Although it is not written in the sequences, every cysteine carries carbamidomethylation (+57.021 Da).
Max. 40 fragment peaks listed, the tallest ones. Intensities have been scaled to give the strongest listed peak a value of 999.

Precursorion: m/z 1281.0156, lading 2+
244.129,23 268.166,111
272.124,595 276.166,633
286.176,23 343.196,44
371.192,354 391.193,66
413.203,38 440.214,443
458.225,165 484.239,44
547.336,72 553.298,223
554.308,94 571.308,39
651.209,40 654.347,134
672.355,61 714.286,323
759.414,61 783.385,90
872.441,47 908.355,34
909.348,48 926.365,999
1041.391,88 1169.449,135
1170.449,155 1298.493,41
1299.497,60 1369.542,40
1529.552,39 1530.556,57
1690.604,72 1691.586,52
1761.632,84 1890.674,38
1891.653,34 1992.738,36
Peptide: [Carbamyl]-EVVSLTEACCAEGADPDCYDTR 99%
PTMs: carbamylation on the N-terminus; Formula: C101H157N29O43S3; Calculated mass: 2560.0152 Da; Share of listed intensity explained: 89%; Neutral mass: 2560.017 Da; Order taken from the database: E1-V2, E7-A8, G13-A14, P16-D17, C18-Y19, T21-R22
Fragment annotation:
926.365	y7
276.166	y2
272.124	b2
440.214	b4-H2O
371.192	b3
714.286	y5
553.298	b5-H2O
458.225	b4
1170.449	y10 13C
1169.449	y10
654.347	b6-H2O
268.166	VVS-H2O internal
783.385	b7-H2O
1041.391	y8
391.193	y3
672.355	b6
1299.497	y11 13C
1530.556	y13 13C
909.348	y7-NH3
872.441	b8
343.196	a3
1298.493	y11
1369.542	y12
651.209	PDCYD internal
1529.552	y13
571.308	b5
908.355	y7-H2O
244.129	a2
286.176	VVS internal

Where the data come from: Species sampled: Homo sapiens. Experimental condition: material: lung tissue; clinical group: adjacent non-tumor lung; method: label-free LC-MS/MS, Q Exactive, basic reversed-phase fractionation; fraction: bRPLC fraction 12. Proteins were subjected to digestion with trypsin. Dissociation method: HCD.